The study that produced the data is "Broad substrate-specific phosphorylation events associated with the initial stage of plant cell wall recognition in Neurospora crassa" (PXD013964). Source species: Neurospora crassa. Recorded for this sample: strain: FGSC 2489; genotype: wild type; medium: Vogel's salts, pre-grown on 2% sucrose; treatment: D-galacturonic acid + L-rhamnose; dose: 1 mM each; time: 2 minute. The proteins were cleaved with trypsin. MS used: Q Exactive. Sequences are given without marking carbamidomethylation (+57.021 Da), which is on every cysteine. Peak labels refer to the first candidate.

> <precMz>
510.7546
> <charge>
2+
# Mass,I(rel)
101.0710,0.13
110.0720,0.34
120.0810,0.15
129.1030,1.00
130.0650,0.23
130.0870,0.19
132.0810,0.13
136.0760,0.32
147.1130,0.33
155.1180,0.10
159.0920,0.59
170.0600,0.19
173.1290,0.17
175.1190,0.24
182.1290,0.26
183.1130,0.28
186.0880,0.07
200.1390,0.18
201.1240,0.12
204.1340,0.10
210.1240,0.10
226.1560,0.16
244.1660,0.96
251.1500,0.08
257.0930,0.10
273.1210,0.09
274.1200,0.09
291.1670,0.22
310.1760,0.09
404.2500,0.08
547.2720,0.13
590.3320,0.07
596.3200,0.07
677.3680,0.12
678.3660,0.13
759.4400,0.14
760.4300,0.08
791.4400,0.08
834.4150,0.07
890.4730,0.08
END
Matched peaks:
147.1130: y1
244.1660: y2
547.2720: y5
834.4150: y8
274.1200: b2
129.1030: y1-H2O
130.0870: y1-NH3
226.1560: y2-H2O
159.0920: W immonium
Leading candidate: WSTVSTDPK, 99%
Modifications: none
Elemental formula: C45H69N11O16
Mass error: +2.2 ppm
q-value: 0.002
Organism: Neurospora crassa